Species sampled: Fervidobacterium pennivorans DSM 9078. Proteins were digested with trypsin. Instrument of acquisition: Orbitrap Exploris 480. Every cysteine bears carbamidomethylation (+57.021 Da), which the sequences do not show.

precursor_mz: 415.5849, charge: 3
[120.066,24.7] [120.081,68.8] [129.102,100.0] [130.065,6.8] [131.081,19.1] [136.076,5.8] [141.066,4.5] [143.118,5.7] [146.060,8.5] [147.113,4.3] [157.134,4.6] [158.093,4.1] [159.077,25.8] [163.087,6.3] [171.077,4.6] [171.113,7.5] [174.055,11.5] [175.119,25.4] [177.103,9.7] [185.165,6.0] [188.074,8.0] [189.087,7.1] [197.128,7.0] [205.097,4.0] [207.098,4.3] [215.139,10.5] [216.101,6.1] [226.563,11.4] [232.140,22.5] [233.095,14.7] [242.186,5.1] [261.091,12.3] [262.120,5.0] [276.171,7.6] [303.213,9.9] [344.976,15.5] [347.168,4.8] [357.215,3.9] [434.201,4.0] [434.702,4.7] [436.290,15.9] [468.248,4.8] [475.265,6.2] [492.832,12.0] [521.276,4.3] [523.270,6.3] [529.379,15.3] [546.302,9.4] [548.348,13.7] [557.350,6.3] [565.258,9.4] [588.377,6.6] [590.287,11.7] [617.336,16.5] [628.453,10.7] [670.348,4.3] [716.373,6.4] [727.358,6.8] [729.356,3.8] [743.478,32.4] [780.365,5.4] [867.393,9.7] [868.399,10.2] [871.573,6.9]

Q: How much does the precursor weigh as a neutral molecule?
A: The calculation (m/z − 1.00728) × 3 returns 1243.733 Da.

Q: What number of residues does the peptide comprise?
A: The peptide has 10 residues.

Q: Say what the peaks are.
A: y1-NH3 = 158.093, y1 = 175.119, a2 = 233.095, b2 = 261.091, y2 = 303.213, LKD internal = 357.215, y7++ = 436.290, y8++ = 492.832, y4 = 529.379, y9-H2O++ = 548.348, y9++ = 557.350, y5 = 628.453, y6 = 743.478, y7 = 871.573

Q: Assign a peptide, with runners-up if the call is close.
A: MELKDVILKR
Match probability: 99%
Competing matches: none in contention

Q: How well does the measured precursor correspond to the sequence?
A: The calculated m/z equals 415.5847; accordingly, the error equals +0.5 ppm.

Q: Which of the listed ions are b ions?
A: b2.